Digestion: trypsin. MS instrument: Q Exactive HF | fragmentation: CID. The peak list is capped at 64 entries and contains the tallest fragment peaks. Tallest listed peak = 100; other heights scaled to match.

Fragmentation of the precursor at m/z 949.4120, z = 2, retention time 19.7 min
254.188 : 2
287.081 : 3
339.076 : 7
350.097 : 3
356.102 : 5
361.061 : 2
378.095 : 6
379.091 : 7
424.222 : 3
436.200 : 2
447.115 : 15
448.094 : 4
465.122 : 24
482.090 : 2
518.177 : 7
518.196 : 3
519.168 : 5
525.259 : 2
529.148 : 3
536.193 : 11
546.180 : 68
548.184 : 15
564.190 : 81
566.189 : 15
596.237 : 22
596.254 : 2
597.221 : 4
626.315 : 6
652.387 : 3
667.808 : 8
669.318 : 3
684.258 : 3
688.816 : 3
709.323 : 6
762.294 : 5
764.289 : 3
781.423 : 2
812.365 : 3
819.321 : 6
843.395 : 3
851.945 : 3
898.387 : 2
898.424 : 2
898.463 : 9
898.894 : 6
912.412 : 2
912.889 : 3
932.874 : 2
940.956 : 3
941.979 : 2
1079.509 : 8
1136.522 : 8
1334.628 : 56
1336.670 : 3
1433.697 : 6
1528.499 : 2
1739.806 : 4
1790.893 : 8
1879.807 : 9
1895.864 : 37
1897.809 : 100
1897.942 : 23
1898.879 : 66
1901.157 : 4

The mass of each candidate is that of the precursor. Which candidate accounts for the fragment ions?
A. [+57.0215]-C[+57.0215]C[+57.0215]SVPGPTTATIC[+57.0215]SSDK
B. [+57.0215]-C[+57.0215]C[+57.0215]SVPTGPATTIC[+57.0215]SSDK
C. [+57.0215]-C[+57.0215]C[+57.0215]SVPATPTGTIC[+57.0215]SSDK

B.

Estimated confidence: 90%
Fragment assignments:
- 350.097: a2
- 378.095: b2
- 424.222: internal PTGPA
- 436.200: y4
- 447.115: b3-H2O
- 465.122: b3
- 536.193: a4
- 546.180: b4-H2O
- 564.190: b4
- 596.237: y5
- 667.808: y13^2
- 709.323: y6
- 762.294: b6
- 819.321: b7
- 1079.509: y10
- 1136.522: y11
- 1334.628: y13
- 1433.697: y14
- 1897.809: p